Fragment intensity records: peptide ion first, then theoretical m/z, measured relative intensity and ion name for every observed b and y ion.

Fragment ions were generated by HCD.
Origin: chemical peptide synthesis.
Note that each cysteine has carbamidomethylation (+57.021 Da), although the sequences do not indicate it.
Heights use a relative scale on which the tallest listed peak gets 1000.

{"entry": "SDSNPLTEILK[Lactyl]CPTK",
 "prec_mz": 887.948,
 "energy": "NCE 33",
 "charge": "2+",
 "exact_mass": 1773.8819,
 "mz_array": [147.11,203.07,248.16,290.10,345.21,404.14,501.19,614.28,715.33,844.37,844.43],
 "intensity_array": [510,700,129,208,1000,229,160,55,75,93,976],
 "annotation": ["y_1","b_2","y_2","b_3","y_3","b_4","b_5","b_6","b_7","b_8","y_14(2+)"]}

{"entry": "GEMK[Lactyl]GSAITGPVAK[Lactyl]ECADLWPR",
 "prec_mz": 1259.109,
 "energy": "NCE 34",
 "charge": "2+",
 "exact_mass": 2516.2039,
 "mz_array": [175.12,187.07,272.17,318.11,458.25,518.23,571.34,575.25,686.36,733.32,757.40,1570.77,1999.99],
 "intensity_array": [304,114,725,74,374,161,1000,92,203,192,98,643,85],
 "annotation": ["y_1","b_2","y_2","b_3","y_3","b_4","y_4","b_5","y_5","b_7","y_6","y_13","y_18"]}

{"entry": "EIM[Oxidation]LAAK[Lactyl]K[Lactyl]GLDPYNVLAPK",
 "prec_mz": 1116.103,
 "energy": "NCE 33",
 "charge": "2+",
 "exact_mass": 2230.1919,
 "mz_array": [147.11,243.13,244.17,315.20,390.17,428.29,503.25,527.36,574.29,641.40,645.33,845.44,901.51,1016.54,1045.56,1129.63,1186.65,1386.76,1586.88,1657.92],
 "intensity_array": [233,88,1000,445,636,245,264,97,246,106,220,128,843,219,81,57,502,195,111,73],
 "annotation": ["y_1","b_2","y_2","y_3","b_3","y_4","b_4","y_5","b_5","y_6","b_6","b_7","y_8","y_9","b_8","y_10","y_11","y_12","y_13","y_14"]}

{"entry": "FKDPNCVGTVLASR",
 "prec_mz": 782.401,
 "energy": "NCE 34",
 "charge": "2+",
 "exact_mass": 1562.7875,
 "mz_array": [175.12,262.15,276.17,333.19,391.20,446.27,545.34,587.31,602.29,644.82,646.39,703.41,708.87,802.48,861.39,962.51,1076.55,1173.60,1288.63],
 "intensity_array": [103,36,188,66,294,88,47,146,39,26,49,429,98,189,35,214,113,1000,366],
 "annotation": ["y_1","y_2","b_2","y_3","b_3","y_4","y_5","y_11(2+)","b_5","y_12(2+)","y_6","y_7","y_13(2+)","y_8","b_7","y_9","y_10","y_11","y_12"]}

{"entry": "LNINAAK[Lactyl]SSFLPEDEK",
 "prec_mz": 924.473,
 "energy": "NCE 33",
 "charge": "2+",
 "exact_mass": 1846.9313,
 "mz_array": [147.11,228.13,276.16,341.22,391.18,455.26,520.22,526.25,526.30,597.34,617.28,626.31,730.36,754.37,797.45,877.43,964.46,971.52,1051.49,1118.58,1251.61,1322.65,1393.68,1507.73,1620.81],
 "intensity_array": [38,457,84,50,99,25,30,5,59,37,1000,6,140,7,23,66,109,5,282,9,168,136,83,84,11],
 "annotation": ["y_1","b_2","y_2","b_3","y_3","b_4","y_4","y_9(2+)","b_5","b_6","y_5","y_10(2+)","y_6","y_13(2+)","b_7","y_7","y_8","b_9","y_9","b_10","y_10","y_11","y_12","y_13","y_14"]}

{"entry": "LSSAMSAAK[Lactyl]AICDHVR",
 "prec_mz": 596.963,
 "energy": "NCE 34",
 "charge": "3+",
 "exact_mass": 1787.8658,
 "mz_array": [175.12,201.12,274.19,288.16,343.66,359.19,411.25,490.23,526.27,535.77,719.34],
 "intensity_array": [715,906,241,82,37,96,1000,63,388,29,85],
 "annotation": ["y_1","b_2","y_2","b_3","y_5(2+)","b_4","y_3","b_5","y_4","y_8(2+)","b_8"]}

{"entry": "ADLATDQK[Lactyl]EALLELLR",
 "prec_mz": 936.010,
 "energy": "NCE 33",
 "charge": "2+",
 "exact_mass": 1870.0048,
 "mz_array": [175.12,187.07,288.20,300.16,371.19,401.29,458.22,472.24,530.33,578.85,587.27,642.88,643.41,715.33,750.92,756.50,827.53,915.44,956.58,1044.48,1115.52,1156.69,1228.61,1284.75,1399.78,1500.83,1571.86],
 "intensity_array": [282,105,179,652,171,289,15,92,359,13,45,12,375,40,10,340,651,40,1000,26,22,689,16,488,696,720,173],
 "annotation": ["y_1","b_2","y_2","b_3","b_4","y_3","b_8(2+)","b_5","y_4","y_9(2+)","b_6","y_10(2+)","y_5","b_7","y_12(2+)","y_6","y_7","b_8","y_8","b_9","b_10","y_9","b_11","y_10","y_11","y_12","y_13"]}

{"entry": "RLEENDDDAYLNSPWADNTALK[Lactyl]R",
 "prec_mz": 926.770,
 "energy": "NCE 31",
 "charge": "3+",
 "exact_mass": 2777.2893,
 "mz_array": [175.12,270.19,375.24,399.24,436.69,488.32,494.20,528.28,529.72,559.36,573.80,611.25,622.33,660.40,665.84,667.80,724.82,757.35,768.33,774.45,872.37,889.47,909.90,960.51,987.40,1058.44,1146.59,1221.50,1243.64,1330.68,1334.59,1444.72,1448.63,1535.66,1557.80],
 "intensity_array": [752,85,284,148,15,338,52,278,85,346,10,150,880,133,147,42,46,159,158,322,134,635,55,789,573,924,313,739,1000,274,182,123,215,322,40],
 "annotation": ["y_1","b_2","y_2","b_3","b_7(2+)","y_3","b_8(2+)","b_4","b_9(2+)","y_4","y_9(2+)","b_10(2+)","y_10(2+)","y_5","y_11(2+)","b_11(2+)","b_12(2+)","b_6","b_13(2+)","y_6","b_7","y_7","b_15(2+)","y_8","b_8","b_9","y_9","b_10","y_10","y_11","b_11","y_12","b_12","b_13","y_13"]}

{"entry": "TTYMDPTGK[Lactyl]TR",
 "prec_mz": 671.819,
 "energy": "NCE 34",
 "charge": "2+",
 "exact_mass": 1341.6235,
 "mz_array": [175.12,203.10,276.17,366.17,366.21,423.72,476.28,533.30,612.23,634.35,731.40,846.43,977.47,1140.54],
 "intensity_array": [105,76,22,50,54,6,11,54,11,56,1000,372,229,185],
 "annotation": ["y_1","b_2","y_2","b_3","y_6(2+)","y_7(2+)","y_3","y_4","b_5","y_5","y_6","y_7","y_8","y_9"]}

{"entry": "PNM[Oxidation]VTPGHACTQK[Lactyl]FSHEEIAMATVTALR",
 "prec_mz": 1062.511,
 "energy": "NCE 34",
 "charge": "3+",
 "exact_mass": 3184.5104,
 "mz_array": [175.12,212.10,359.14,731.44,862.48,933.52,1046.60,1175.65,1304.69,1441.75,1528.78],
 "intensity_array": [1000,551,458,264,272,418,206,312,296,270,267],
 "annotation": ["y_1","b_2","b_3","y_7","y_8","y_9","y_10","y_11","y_12","y_13","y_14"]}